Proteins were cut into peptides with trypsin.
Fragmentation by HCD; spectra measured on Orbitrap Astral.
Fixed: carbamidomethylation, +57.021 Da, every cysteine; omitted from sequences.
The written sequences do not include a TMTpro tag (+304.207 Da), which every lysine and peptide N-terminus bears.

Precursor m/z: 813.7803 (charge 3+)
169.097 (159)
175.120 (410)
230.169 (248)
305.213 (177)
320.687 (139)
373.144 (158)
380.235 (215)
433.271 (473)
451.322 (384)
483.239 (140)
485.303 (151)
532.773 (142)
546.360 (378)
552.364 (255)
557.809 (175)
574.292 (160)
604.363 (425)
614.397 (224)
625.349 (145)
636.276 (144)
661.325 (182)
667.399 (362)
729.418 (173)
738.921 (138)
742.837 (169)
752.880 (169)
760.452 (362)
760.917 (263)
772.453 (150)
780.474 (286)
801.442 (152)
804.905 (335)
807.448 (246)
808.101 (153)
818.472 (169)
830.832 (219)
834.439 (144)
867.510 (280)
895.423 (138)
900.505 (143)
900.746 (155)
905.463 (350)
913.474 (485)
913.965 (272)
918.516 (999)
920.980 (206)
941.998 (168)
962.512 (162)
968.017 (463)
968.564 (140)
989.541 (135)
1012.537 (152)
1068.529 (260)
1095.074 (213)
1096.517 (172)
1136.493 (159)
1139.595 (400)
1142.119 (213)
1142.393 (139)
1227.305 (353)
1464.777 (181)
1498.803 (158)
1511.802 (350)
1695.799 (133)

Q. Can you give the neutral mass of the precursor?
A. 2438.319 Da [(m/z − 1.00728) × 3].

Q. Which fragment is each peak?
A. y1 175.120, y5 614.397, y6 729.418, y8 989.541, y13 1511.802, y14^2 834.439, y17^2 968.017, b3 604.363, b5 772.453, b14^2 913.474, b16^2 1012.537, p-NH3^3 808.101, whole tag 305.213

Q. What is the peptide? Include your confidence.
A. {"AEVPARPAPQEPYDVVLQR": "99%"}

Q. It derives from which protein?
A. Membrane-associated guanylate kinase, WW and PDZ domain-containing protein 3 (MAGI3, Q5TCQ9), residues 838 to 856.

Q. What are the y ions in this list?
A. y1, y5, y6, y8, y13, y14 and y17.

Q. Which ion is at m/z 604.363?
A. At m/z 604.363: b3, corresponding to the first 3 residues (AEV), charge 1+.

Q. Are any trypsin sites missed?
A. No missed cleavages.